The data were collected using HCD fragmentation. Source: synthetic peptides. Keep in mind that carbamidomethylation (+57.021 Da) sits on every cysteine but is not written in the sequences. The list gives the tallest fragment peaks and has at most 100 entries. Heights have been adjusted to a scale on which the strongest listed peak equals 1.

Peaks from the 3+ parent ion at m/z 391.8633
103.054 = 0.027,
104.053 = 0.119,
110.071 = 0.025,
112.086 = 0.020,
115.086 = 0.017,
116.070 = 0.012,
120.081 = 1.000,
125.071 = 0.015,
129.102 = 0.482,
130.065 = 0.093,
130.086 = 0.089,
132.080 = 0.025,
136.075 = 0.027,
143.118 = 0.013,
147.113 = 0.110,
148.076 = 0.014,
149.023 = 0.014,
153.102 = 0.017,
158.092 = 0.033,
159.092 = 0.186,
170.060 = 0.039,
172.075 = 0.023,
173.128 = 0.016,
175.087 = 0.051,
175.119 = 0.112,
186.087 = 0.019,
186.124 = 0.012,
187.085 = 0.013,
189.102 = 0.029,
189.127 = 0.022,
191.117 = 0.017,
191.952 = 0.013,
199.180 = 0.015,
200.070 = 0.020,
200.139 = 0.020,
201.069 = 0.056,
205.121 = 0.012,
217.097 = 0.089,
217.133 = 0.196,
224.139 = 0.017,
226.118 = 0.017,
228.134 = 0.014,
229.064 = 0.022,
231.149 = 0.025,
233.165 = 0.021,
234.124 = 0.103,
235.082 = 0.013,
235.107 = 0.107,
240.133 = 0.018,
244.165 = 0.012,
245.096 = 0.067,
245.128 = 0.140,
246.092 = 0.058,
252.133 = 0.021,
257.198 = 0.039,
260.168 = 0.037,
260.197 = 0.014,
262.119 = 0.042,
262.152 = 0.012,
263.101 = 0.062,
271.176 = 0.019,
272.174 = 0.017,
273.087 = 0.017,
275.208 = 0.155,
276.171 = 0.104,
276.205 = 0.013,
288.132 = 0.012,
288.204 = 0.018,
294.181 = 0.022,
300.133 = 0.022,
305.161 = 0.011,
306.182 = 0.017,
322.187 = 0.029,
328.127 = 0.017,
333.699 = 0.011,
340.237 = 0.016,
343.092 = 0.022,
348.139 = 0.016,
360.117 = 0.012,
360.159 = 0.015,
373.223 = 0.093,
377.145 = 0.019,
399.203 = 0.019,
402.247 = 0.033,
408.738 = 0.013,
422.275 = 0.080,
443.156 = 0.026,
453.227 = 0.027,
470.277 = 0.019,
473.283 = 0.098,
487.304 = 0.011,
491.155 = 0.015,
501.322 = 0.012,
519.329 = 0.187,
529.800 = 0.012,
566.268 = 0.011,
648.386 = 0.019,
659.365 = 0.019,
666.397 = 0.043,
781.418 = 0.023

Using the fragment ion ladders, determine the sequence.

The precursor ion at m/z 391.8633 carries charge 3+, so its neutral mass is 1172.568 Da.

y series read C-terminus first; origin at water plus a proton (19.018):
y1 147.113: +128.095 = K
y2 275.208: +128.095 = K
y3 422.275: +147.067 = F
y4 519.329: +97.054 = P
y5 666.397: +147.068 = F
y6 781.418: +115.021 = D
Gap between the last y ion and the whole peptide (MH+): 392.16 = a gap (residues unknown)

What the steps support is (392.16 Da)DFPFKK; they leave the rest open.

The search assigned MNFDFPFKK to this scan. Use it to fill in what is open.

392.16: MNF, 392.152 by calculation
Total: 1172.569 Da calculated, 1172.568 Da from the precursor.

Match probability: 99%
Explained peaks: 104.053 -> Imm-M | 120.081 -> Imm-F | 129.102 -> y1-H2O | 130.086 -> y1-NH3 | 147.113 -> y1 | 229.064 -> b2-NH3 | 246.092 -> b2 | 257.198 -> y2-H2O | 260.168 -> y4^2 | 275.208 -> y2 | 333.699 -> y5^2 | 373.223 -> int. PFK | 377.145 -> int. NFD | 422.275 -> y3 | 491.155 -> b4-NH3 | 501.322 -> y4-H2O | 519.329 -> y4 | 666.397 -> y5 | 781.418 -> y6